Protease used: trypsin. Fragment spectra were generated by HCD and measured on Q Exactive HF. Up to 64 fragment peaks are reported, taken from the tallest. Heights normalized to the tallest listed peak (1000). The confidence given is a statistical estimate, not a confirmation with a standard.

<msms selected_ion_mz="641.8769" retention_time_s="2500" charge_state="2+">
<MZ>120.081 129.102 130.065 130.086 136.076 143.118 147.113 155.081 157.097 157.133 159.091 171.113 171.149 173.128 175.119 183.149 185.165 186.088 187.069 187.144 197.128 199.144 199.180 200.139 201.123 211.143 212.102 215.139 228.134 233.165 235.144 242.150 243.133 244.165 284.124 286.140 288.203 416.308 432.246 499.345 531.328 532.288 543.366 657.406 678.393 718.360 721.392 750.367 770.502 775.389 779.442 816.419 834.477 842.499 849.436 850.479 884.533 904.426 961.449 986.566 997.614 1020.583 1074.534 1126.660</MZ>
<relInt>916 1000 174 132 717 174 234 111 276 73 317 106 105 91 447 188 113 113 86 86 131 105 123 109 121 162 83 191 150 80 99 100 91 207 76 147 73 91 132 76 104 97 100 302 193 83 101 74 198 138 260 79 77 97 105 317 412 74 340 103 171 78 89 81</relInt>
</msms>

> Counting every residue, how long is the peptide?
It has 12 residues.

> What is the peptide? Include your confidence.
GVELNLNAAILR
Confidence: near certain, 99%

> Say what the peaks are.
129.10 is a2; 157.10 is b2; 175.12 is y1; 286.14 is b3; 288.20 is y2; 543.37 is y5; 657.41 is y6; 884.53 is y8; 997.61 is y9; 1126.66 is y10

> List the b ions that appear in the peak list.
b2 and b3.

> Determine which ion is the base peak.
mz=129.102; ion=a2; description=the first 2 residues (GV), charge 1+, minus CO

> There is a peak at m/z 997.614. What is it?
The annotation at m/z 997.614 is y9, which stands for the last 9 residues (LNLNAAILR), charge 1+.